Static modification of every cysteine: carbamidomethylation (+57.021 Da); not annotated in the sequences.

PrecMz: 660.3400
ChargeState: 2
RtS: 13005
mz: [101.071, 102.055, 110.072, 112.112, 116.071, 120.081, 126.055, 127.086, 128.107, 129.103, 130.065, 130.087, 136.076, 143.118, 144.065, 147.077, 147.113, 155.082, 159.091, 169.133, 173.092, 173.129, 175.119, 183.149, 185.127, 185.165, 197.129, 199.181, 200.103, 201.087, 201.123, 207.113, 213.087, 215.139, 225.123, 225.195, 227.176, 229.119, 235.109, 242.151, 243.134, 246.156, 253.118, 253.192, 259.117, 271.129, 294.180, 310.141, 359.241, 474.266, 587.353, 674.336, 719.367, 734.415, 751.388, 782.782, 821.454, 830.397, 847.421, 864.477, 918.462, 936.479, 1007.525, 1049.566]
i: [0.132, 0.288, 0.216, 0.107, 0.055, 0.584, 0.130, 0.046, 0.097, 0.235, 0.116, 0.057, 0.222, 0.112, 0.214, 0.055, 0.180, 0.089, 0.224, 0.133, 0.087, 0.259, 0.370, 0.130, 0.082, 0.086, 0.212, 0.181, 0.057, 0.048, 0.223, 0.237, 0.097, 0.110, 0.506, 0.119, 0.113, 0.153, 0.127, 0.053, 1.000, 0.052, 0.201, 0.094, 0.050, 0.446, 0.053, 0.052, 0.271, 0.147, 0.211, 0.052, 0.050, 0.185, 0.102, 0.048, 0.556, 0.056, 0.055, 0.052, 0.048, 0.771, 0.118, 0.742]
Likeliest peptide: [Acetyl]-EVLDSFLDLAR (90%)
Modifications: acetylation on the N-terminus
Monoisotopic mass: 1318.6769 Da
Explained intensity: 58%
Cleavages seen: 9 of 10
Measured neutral mass: 1318.665 Da
Residues the ladder does not order: E1-V2
Peak identities: 102.06 is E immonium; 120.08 is F immonium; 144.07 is a1; 175.12 is y1; 185.13 is internal-LA; 201.12 is internal-LD-CO; 207.11 is internal-SF-CO; 229.12 is internal-LD; 235.11 is internal-SF; 243.13 is a2; 246.16 is y2; 253.12 is b2-H2O; 271.13 is b2; 294.18 is y5^2; 359.24 is y3; 474.27 is y4; 587.35 is y5; 734.42 is y6; 821.45 is y7; 918.46 is y8-H2O; 936.48 is y8; 1049.57 is y9

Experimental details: In terms of species, the sample is from Homo sapiens. Sample details: strain: OVISE; material: cultured cells; genotype: ARID1A mutant with tet-inducible wild-type ARID1A; treatment: vehicle (DMSO); time: 96 h; medium: RPMI 1640 with 10% fetal calf serum. Protease: trypsin. The technique used to fragment the peptides was HCD.